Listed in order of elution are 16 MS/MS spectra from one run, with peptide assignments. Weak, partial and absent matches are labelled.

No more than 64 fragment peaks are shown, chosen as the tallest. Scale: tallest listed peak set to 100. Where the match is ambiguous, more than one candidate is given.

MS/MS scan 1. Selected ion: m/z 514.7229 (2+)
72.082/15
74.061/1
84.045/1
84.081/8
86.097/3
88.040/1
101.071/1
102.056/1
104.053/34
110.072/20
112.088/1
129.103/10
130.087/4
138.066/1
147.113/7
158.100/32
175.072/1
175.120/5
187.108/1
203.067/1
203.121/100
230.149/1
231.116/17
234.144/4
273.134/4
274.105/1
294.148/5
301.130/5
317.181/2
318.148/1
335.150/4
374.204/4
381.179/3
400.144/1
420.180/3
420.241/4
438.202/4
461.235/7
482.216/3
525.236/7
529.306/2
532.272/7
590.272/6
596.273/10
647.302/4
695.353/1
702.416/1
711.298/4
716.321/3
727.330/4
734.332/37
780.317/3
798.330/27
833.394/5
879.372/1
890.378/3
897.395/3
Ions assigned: 147.11 (y1), 294.15 (y2), 381.18 (y3), 438.20 (y4), 525.24 (y5), 596.27 (y6), 711.30 (y7), 798.33 (y8), 897.40 (y9), 231.12 (b2), 318.15 (b3), 129.10 (y1-H2O), 130.09 (y1-NH3), 230.15 (y2-CH4SO), 317.18 (y3-CH4SO), 374.20 (y4-CH4SO), 461.24 (y5-CH4SO), 532.27 (y6-CH4SO), 647.30 (y7-CH4SO), 734.33 (y8-CH4SO), 780.32 (y8-H2O), 203.12 (a2), 175.07 (internal-SD-CO), 187.11 (internal-VS), 203.07 (internal-SD), 274.11 (internal-SDA), 72.08 (imm(V)), 84.08 (imm(K-NH3)), 88.04 (imm(D)), 104.05 (imm(M))
Ranking: {"MVSDASGSM[Oxidation]K": "99%"}

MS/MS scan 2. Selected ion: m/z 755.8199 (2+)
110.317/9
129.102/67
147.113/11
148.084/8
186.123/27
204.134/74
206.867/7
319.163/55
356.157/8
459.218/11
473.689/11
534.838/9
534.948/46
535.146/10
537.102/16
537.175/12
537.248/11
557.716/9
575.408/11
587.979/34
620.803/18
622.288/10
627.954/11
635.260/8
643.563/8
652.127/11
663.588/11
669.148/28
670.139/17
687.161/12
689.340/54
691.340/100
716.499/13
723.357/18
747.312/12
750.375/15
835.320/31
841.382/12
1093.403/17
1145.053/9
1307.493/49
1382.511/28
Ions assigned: no ion series assigned
Ranking: unidentified

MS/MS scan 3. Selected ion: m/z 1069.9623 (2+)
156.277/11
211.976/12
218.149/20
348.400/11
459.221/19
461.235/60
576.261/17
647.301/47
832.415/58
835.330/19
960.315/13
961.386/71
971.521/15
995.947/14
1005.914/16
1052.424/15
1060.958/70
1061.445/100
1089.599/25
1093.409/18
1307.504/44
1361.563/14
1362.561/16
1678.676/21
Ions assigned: no ion series assigned
Ranking: no reliable match

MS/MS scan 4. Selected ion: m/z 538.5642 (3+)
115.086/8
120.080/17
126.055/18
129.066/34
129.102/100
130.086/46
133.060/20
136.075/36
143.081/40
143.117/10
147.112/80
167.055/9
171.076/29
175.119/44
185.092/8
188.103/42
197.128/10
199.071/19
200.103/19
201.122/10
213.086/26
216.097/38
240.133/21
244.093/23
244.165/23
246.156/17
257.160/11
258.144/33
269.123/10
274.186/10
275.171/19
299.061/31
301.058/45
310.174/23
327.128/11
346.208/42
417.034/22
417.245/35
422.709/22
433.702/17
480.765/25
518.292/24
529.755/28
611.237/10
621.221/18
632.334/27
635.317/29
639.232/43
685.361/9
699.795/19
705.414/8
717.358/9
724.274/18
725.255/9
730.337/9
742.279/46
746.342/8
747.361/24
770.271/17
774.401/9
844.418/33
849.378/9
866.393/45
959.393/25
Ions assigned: no ion series assigned
Ranking: not identified

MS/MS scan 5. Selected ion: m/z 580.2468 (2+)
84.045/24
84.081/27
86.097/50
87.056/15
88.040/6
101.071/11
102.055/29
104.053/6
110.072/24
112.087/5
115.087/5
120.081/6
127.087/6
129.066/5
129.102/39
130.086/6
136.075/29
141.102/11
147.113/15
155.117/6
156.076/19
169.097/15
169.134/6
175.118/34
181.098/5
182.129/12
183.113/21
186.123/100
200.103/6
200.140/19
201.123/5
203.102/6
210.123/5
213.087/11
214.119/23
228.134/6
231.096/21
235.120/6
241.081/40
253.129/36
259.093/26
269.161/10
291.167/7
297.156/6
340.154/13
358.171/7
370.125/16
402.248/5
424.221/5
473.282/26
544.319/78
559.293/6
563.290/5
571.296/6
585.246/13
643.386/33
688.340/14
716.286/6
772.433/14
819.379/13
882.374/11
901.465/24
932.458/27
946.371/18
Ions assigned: 156.08 (y1), 253.13 (y2), 585.25 (y5), 716.29 (y6), 946.37 (y8), 214.12 (b2), 235.12 (y2-H2O), 882.37 (y8-CH4SO), 297.16 (b3-H2O), 87.06 (a1), 186.12 (a2), 84.05 (imm(E-H2O)), 102.06 (imm(E)), 104.05 (imm(M)), 110.07 (imm(H))
Ranking: {"NVTEMAM[Oxidation]NPH": "70%", "NVTEM[Oxidation]AMNPH": "5%"}
Localization is not certain.

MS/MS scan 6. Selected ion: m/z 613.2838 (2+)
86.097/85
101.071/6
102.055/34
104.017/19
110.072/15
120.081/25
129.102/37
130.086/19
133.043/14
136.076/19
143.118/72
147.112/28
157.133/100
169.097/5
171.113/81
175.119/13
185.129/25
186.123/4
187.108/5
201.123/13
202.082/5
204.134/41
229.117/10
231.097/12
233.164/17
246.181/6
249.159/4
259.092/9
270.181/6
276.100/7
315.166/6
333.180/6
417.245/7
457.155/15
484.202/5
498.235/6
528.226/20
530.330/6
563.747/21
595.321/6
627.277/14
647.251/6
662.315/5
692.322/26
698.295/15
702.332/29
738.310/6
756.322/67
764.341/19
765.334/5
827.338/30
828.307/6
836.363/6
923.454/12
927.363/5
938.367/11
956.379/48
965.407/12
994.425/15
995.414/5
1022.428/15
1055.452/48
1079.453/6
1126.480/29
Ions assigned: 147.11 (y1), 204.13 (y2), 333.18 (y3), 484.20 (y4), 698.30 (y6), 827.34 (y7), 956.38 (y8), 1055.45 (y9), 528.23 (y9++), 1126.48 (y10), 563.75 (y10++), 171.11 (b2), 270.18 (b3), 1022.43 (b9), 1079.45 (b10), 129.10 (y1-H2O), 130.09 (y1-NH3), 186.12 (y2-H2O), 187.11 (y2-NH3), 315.17 (y3-H2O), 938.37 (y8-H2O), 143.12 (a2), 201.12 (internal-VE-CO), 229.12 (internal-VE), 231.10 (internal-EE-CO), 259.09 (internal-EE), 102.06 (imm(E))
Ranking: {"VAVEEVDEEGK + a sodium ion in place of a proton (+21.982 Da) (site open)": "90%"}

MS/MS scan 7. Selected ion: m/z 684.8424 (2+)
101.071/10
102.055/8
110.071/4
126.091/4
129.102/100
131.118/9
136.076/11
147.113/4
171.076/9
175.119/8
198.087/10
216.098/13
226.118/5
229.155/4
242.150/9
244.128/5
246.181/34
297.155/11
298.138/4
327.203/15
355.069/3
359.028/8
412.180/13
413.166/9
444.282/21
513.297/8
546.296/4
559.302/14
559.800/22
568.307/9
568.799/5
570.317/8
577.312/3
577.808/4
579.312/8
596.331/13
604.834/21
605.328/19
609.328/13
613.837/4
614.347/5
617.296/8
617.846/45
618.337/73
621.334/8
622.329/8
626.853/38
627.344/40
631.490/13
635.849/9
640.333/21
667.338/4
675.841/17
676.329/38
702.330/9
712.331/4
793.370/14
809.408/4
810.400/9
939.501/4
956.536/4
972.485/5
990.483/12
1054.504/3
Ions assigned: 246.18 (y2), 444.28 (y4), 712.33 (y6), 939.50 (y8), 1054.50 (y9), 216.10 (b2), 229.16 (y2-NH3), 513.30 (y5-H3PO4), 614.35 (y6-H3PO4), 793.37 (y7-H2O), 956.54 (y9-H3PO4), 198.09 (b2-H2O), 297.16 (b3-H2O), 298.14 (b3-NH3), 412.18 (b4-H2O), 413.17 (b4-NH3), 640.33 (b6-NH3), 577.31 (b11-H3PO4++), 617.30 (b11-H2O++), 101.07 (a1), 635.85 (prec-H3PO4++), 675.84 (prec-H2O++), 676.33 (prec-NH3++), 327.20 (internal-PTK)
Ranking: {"QSVDKVTS[Phospho]PTKV": "85%", "QSVDKVT[Phospho]SPTKV": "10%"}
Localization is not certain.

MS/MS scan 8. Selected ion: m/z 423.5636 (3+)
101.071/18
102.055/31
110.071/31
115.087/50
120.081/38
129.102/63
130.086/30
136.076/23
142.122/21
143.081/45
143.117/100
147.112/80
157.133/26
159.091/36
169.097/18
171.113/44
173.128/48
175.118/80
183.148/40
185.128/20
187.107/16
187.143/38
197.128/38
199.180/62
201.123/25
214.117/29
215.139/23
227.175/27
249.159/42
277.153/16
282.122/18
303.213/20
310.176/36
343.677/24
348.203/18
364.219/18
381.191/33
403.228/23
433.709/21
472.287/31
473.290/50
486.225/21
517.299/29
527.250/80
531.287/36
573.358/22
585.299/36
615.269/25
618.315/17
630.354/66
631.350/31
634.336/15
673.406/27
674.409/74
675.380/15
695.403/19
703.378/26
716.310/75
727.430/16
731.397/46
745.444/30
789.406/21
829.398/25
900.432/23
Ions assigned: 175.12 (y1), 486.23 (y3), 615.27 (y4), 716.31 (y5), 829.40 (y6), 900.43 (y7), 227.18 (b2), 199.18 (a2), 102.06 (imm(E)), 110.07 (imm(H))
Ranking: {"ILAAALTEC[Propionamide]HR": "75%"}

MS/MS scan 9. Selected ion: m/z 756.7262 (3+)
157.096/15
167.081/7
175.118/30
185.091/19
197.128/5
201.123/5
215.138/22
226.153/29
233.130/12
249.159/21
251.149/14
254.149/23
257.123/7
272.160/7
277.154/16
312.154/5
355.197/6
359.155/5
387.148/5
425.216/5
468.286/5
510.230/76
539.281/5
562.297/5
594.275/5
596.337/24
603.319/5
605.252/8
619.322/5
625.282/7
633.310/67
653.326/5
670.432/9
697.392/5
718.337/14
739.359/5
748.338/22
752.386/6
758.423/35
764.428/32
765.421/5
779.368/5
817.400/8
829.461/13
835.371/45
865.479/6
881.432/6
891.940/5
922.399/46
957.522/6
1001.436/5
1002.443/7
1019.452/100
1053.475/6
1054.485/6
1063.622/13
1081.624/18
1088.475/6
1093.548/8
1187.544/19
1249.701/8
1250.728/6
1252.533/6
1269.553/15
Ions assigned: 175.12 (y1), 633.31 (y5), 748.34 (y6), 835.37 (y7), 922.40 (y8), 1019.45 (y9), 510.23 (y9++), 1187.54 (y11), 594.28 (y11++), 779.37 (y15++), 891.94 (y17++), 272.16 (b3), 1081.62 (b11), 1249.70 (b13), 1001.44 (y9-H2O), 254.15 (b3-H2O), 157.10 (internal-SP-CO), 167.08 (internal-SP-H2O), 185.09 (internal-SP), 197.13 (internal-PV), 201.12 (internal-SI), 215.14 (internal-LT), 226.15 (internal-PK), 387.15 (internal-PSSN[Deamidated]), 539.28 (internal-PVSSPA), 596.34 (internal-PKPVSS)
Ranking: {"ASILTPKPVSSPAPSSN[Deamidated]GQLC[Carbamidomethyl]R": "90%"}

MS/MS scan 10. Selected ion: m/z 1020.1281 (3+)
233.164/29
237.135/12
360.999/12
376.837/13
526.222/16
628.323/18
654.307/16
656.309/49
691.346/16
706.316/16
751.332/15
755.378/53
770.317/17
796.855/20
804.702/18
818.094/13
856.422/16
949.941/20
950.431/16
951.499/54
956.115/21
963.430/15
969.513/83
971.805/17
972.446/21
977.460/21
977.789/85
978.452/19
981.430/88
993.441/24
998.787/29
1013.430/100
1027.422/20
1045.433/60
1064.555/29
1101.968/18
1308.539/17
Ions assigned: 770.32 (y6), 1027.42 (y8), 1045.43 (y17++), 1101.97 (y18++), 656.31 (b6), 755.38 (b7), 856.42 (b8), 969.51 (b9), 1013.43 (y17-CH4SO++), 951.50 (b9-H2O), 233.16 (a2), 998.79 (prec-CH4SO+++), 526.22 (internal-PGQQD)
Ranking: {"FLSNGHVTIPGQQDKDM[Oxidation]FQETMEAM[Dioxidation]R": "20%", "FLSNGHVTIPGQQDKDM[Oxidation]FQETM[Dioxidation]EAMR": "15%"}
Localization is not certain.

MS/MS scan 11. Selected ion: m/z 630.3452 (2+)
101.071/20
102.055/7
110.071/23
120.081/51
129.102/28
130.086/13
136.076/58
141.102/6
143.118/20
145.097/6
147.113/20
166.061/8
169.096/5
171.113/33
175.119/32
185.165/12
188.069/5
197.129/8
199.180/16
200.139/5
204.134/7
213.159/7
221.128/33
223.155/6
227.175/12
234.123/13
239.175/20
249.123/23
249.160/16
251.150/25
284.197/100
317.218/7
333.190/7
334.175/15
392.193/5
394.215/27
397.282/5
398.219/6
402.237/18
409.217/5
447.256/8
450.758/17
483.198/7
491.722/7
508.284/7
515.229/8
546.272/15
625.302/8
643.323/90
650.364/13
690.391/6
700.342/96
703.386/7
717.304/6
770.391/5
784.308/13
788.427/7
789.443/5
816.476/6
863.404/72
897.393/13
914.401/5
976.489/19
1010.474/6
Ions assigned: 147.11 (y1), 392.19 (y3), 546.27 (y5), 643.32 (y6), 700.34 (y7), 863.40 (y8), 976.49 (y9), 171.11 (b2), 284.20 (b3), 397.28 (b4), 129.10 (y1-H2O), 130.09 (y1-NH3), 200.14 (y2-H2O), 143.12 (a2), 199.18 (internal-LL-CO), 227.18 (internal-LL), 334.18 (internal-LYG), 447.26 (internal-LLYG), 136.08 (imm(Y))
Ranking: {"GLLLYGPPGC[Propionamide]AK": "75%"}

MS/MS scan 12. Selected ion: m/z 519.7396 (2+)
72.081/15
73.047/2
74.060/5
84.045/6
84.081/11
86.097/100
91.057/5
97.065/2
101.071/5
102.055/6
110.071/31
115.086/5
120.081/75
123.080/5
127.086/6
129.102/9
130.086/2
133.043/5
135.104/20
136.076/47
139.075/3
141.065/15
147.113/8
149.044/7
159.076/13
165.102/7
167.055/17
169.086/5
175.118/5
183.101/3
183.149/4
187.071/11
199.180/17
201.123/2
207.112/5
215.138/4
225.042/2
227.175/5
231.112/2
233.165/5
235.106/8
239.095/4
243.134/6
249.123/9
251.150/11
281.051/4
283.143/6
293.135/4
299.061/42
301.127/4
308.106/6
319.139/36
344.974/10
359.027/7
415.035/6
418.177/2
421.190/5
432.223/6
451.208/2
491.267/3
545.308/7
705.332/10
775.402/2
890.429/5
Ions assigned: 319.14 (y2), 432.22 (y3), 545.31 (y4), 705.33 (y5), 187.07 (b2), 301.13 (y2-H2O), 159.08 (a2), 199.18 (internal-II-CO), 227.18 (internal-II), 251.15 (internal-IH), 308.11 (internal-FC[Carbamidomethyl]), 421.19 (internal-FC[Carbamidomethyl]I), 86.10 (imm(L/I)), 110.07 (imm(H)), 120.08 (imm(F)), 133.04 (imm(C(cam))), 136.08 (imm(Y))
Ranking: {"ADFC[Carbamidomethyl]IIHY": "75%"}

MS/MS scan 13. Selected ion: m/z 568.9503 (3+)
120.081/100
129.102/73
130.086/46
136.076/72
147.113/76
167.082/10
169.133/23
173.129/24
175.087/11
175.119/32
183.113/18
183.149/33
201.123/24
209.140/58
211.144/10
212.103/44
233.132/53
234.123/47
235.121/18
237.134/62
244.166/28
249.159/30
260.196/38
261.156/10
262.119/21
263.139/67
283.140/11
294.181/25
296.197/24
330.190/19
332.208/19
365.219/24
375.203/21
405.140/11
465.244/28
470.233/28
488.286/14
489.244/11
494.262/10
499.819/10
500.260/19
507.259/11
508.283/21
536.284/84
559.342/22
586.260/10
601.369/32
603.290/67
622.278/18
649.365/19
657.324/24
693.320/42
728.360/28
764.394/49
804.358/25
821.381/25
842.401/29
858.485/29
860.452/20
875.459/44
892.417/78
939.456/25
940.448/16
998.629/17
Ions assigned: 147.11 (y1), 507.26 (y4), 622.28 (y5), 693.32 (y6), 821.38 (y7), 892.42 (y8), 262.12 (b2), 375.20 (b3), 489.24 (b4), 603.29 (b5), 129.10 (y1-H2O), 130.09 (y1-NH3), 201.12 (y2-NH3), 804.36 (y7-NH3), 586.26 (b5-NH3), 234.12 (a2), 405.14 (internal-ADW[Dioxidation]), 120.08 (imm(F))
Ranking: {"NFINNPLAQADW[Dioxidation]AAK": "85%"}

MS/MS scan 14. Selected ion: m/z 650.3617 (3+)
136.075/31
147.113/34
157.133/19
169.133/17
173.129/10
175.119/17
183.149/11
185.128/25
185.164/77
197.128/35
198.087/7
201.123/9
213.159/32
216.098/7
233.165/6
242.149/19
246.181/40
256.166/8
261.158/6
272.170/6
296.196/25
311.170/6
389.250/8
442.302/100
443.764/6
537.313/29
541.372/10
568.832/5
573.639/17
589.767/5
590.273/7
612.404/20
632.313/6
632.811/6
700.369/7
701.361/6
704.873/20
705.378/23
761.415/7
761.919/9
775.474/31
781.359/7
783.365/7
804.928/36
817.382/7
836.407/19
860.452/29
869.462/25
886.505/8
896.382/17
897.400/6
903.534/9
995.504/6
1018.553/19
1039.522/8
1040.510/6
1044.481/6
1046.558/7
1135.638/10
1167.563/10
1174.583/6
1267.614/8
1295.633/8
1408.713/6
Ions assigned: 147.11 (y1), 246.18 (y2), 173.13 (y3++), 442.30 (y4), 541.37 (y5), 612.40 (y6), 775.47 (y7), 903.53 (y8), 704.87 (y13++), 761.42 (y14++), 804.93 (y15++), 213.16 (b2), 836.41 (b8), 1046.56 (b10), 1408.71 (b13), 886.51 (y8-NH3), 443.76 (y8-NH3++), 860.45 (y16-NH3++), 185.16 (a2), 1018.55 (a10), 169.13 (internal-VP-CO), 197.13 (internal-VP), 198.09 (internal-QS-H2O), 201.12 (internal-SL), 216.10 (internal-QS), 242.15 (internal-LQ), 296.20 (internal-VPV), 136.08 (imm(Y)), 705.38 (y13++ 13C), 761.92 (y14++ 13C)
Ranking: {"VLQSLGSEPIQYAVPVVK plus a sodium ion in place of a proton (+21.982 Da), site not determined": "90%"}

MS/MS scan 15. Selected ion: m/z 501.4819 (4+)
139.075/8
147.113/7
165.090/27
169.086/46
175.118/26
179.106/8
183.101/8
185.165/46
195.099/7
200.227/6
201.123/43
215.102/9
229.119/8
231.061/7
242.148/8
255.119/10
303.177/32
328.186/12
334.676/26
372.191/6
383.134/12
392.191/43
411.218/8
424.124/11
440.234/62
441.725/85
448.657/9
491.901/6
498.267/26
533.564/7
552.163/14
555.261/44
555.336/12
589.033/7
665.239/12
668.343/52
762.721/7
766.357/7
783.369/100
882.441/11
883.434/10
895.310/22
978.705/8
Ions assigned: 175.12 (y1), 303.18 (y2), 440.23 (y3), 555.26 (y4), 668.34 (y5), 334.68 (y5++), 783.37 (y6), 392.19 (y6++), 882.44 (y7), 441.73 (y7++), 498.27 (y8++), 242.15 (b2), 552.16 (b4), 665.24 (b5), 895.31 (b7), 766.36 (y6-NH3), 201.12 (internal-LD-CO), 215.10 (internal-VD), 229.12 (internal-LD), 231.06 (internal-DD), 328.19 (internal-LVD)
Ranking: {"LQQELDDLLVDLDHQR, carrying an iron(III) ion in place of three protons (+52.911 Da) at an undetermined site": "90%"}

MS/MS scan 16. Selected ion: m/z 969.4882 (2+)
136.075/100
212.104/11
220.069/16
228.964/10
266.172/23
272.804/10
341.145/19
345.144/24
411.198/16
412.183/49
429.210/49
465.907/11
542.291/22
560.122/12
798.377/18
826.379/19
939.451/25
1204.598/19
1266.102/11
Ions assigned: 345.14 (y2), 429.21 (b4), 542.29 (b5), 1204.60 (b11), 212.10 (b2-H2O), 341.15 (b3-NH3), 411.20 (b4-H2O), 412.18 (b4-NH3), 136.08 (imm(Y))
Ranking: {"QTQAIPYTGPFYLLYY": "90%"}

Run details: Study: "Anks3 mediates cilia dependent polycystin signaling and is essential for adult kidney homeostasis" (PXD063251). Organism(s): Mus musculus. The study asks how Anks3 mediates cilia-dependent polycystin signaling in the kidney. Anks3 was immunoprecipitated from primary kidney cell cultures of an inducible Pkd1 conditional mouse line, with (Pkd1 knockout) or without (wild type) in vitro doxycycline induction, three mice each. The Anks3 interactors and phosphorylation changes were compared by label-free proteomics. Experimental condition: strain: Pkd1 flox/flox; Pax8rtTA; TetOCre; material: primary kidney cell culture; extract: anti-Anks3 immunoprecipitate, 75 kDa gel band. The protein sample was treated with trypsin for digestion. For these measurements the instrument was Q Exactive Plus.